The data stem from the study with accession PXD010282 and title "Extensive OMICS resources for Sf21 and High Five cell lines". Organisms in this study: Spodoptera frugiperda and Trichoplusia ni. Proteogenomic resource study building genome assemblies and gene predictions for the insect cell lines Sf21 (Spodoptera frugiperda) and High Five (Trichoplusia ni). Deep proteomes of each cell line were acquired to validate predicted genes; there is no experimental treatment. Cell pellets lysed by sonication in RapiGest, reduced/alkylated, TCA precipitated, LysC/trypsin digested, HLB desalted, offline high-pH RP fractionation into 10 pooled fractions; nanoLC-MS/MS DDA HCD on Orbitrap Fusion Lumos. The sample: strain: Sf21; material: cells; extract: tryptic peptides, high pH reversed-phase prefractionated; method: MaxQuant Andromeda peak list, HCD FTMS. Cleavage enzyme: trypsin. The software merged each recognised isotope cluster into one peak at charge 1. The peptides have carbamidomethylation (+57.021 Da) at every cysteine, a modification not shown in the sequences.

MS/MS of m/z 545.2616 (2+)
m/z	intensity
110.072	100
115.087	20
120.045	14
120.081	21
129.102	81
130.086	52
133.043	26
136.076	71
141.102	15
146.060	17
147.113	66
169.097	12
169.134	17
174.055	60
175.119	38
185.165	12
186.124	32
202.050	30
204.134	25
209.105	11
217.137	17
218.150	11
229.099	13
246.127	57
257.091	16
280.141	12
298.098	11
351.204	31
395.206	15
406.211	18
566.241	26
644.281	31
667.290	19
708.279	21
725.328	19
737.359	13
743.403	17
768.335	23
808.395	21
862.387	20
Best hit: INHCVDFGK
Estimated confidence: firm, 99%
Modified residues: only the fixed ones
Chemical formula: C47H72N14O14S
Calculated mass: 1088.5073 Da
Error: +1.2 ppm
Share of listed intensity explained: 42%
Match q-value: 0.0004
Organism: Spodoptera frugiperda
Peak identities: 110.072 [imm H], 129.102 [y1-H2O], 147.113 [y1], 130.086 [y1-NH3], 186.124 [y2-H2O], 351.204 [y3], 133.043 [imm C(cam)], 204.134 [y2], 120.081 [imm F], 862.387 [y7], 725.328 [y6]